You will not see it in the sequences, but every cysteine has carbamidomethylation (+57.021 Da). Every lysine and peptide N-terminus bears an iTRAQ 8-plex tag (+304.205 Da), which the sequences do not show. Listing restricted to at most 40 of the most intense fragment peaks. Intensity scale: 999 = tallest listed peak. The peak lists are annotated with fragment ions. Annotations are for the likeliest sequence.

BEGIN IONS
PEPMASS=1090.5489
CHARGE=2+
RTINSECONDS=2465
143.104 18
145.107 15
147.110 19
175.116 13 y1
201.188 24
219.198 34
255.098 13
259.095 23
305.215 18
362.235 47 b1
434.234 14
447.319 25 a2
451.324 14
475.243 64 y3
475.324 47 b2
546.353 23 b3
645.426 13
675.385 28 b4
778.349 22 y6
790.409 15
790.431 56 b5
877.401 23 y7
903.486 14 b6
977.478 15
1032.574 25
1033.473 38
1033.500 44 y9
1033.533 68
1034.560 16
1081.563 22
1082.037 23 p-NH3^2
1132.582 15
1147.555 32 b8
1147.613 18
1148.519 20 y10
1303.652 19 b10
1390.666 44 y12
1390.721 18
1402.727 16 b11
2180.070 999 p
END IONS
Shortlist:
1. GLAEDIEN[Deamidated]GVVSTDWNR, 85%
Modified residues: deamidation on N8; Chemical formula: C86[13C]7H146N25[15N]O34; Calculated monoisotopic mass: 2179.0700 Da; Precursor mass error: +6.1 ppm; Cleavages seen: 12 of 16; Protein: SNU114 homolog (Ahy_A01g001309, A0A445EN56); Position in protein: 719-735; Taxon: Arachis hypogaea; Precursor neutral mass: 2179.083 Da; Order not fixed by the main ion series: G9-V10, S12-D14, W15-N16

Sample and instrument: The sample was obtained from Arachis hypogaea. Recorded for this sample: run type: fraction series; material: shell; extract: high-pH reversed-phase peptide fraction; itraq channels: mixed treatment conditions. Protease for the digest: trypsin. Instrument used: TripleTOF 5600.